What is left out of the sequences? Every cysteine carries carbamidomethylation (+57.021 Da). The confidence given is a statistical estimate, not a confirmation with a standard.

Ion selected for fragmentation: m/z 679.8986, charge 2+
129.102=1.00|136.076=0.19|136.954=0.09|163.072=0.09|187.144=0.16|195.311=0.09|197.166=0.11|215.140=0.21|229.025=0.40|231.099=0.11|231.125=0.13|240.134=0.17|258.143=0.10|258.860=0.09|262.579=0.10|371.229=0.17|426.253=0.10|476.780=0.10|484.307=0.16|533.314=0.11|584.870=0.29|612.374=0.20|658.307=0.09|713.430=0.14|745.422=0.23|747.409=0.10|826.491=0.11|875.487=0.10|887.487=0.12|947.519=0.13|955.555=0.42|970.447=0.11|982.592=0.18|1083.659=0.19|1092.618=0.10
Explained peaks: 163.072 [y2]; 875.487 [y8]; 258.143 [b2]; 371.229 [b3]; 484.307 [b4]; 612.374 [b5]; 982.592 [b8]; 1083.659 [b9]; 240.134 [b2-H2O]; 426.253 [b7-H2O++]; 533.314 [b9-H2O++]
Leading candidate: KELIQKELTIGS, confident
PTMs: none
Formula: C60H107N15O20
Calculated monoisotopic mass: 1357.7817 Da
Precursor error: +0.7 ppm
Cleavages seen: 7 of 11
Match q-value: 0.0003
Protein: Protein S100-A6 (S100A6, P06703)
Species: Homo sapiens
Observed mass: 1357.783 Da
Order taken from the database: K1-E2, K6-L8, G11-S12

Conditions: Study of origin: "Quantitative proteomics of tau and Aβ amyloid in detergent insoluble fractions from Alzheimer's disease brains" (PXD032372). Sample origin: Homo sapiens. Conditions of this sample: material: frontal cortex; clinical group: Alzheimer's disease. enzyme=Lys-N. Which instrument and fragmentation? Orbitrap Eclipse and HCD.